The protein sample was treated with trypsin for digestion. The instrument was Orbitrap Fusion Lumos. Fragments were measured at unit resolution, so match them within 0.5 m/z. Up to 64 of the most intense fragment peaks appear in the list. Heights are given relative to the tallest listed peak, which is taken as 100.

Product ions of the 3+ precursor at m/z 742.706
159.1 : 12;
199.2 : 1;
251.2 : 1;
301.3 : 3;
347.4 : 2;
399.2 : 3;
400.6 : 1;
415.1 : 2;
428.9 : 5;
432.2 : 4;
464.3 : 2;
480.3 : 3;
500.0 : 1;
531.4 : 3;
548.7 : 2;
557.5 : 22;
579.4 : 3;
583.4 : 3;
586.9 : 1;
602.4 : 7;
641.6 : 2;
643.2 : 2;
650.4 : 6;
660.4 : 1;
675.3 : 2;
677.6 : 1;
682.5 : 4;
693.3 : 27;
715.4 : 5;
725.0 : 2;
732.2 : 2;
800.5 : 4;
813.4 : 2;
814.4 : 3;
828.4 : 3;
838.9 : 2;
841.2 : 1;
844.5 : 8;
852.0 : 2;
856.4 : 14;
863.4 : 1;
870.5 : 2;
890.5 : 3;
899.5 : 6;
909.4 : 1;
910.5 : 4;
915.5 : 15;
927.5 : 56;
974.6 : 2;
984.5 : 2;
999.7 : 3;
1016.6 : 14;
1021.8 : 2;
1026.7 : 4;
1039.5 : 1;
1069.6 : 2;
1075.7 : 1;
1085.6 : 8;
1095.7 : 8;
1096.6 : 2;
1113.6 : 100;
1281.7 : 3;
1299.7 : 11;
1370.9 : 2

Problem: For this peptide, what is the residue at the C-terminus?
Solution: Lysine (K)

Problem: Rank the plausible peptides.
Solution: HIGGDVNYAWPTAEIAVMGPK [99%]

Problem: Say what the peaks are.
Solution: immonium W = 159.1, b2+ = 251.2, y3+ = 301.3, b8++ = 428.9, y4+ = 432.2, b5+ = 480.3, y5+ = 531.4, y11++ or b10++ = 557.5, b6+ = 579.4, y6+ = 602.4, y12++ = 650.4, b7-H2O+ = 675.3, b7+ = 693.3, y7+ = 715.4, a8+ = 828.4, y8+ = 844.5, b8+ = 856.4, a9+ = 899.5, b9-NH3+ = 910.5, y9+ = 915.5, b9+ = 927.5, y10+ = 1016.6, y11+ = 1113.6, y12-H2O+ = 1281.7, y12+ = 1299.7, y13+ = 1370.9